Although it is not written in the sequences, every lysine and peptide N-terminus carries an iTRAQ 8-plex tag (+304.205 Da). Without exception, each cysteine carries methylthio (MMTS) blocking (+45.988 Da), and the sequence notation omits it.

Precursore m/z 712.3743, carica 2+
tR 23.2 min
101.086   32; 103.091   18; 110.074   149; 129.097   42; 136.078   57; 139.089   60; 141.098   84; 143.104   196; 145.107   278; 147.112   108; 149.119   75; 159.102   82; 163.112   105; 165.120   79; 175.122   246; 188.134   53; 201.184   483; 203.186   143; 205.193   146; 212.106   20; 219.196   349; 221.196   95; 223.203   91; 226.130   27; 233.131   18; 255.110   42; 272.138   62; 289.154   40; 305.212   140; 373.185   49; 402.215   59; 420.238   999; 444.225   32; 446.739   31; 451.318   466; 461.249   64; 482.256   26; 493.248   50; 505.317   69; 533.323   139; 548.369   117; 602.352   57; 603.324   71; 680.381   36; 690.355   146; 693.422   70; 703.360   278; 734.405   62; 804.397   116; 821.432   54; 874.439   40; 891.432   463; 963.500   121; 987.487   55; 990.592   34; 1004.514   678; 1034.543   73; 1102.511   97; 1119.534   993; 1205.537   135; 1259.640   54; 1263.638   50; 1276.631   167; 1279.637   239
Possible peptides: {"DISNSAAATNR": "99%"}
Modified residues: only the fixed ones | Chemical formula: C50[13C]7H98N19[15N]O22 | Monoisotopic mass: 1422.7370 Da | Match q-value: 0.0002 | Source protein: Putative 12-oxophytodienoate reductase (Lalb_Chr03g0033671, A0A6A4QR95) | Position in protein: 136-146 | Neutral mass: 1422.734 Da
Explained peaks:
  175.122 y1
  272.138 y2-NH3
  305.212 intact tag
  373.185 y3-NH3
  420.238 b1
  444.225 y4-NH3
  461.249 y4
  533.323 b2
  602.352 b3-H2O
  603.324 y6
  690.355 y7
  703.360 parent-H2O++
  734.405 b4
  804.397 y8
  821.432 b5
  891.432 y9
  963.500 b7
  987.487 y10-NH3
  1004.514 y10
  1034.543 b8

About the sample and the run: The study covers Lupinus albus and Lupinus mutabilis. Conditions of this sample: material: embryonic axes; time: 96 h in vitro culture; medium: Heller medium. Digested with trypsin. Analysis was carried out on Q Exactive.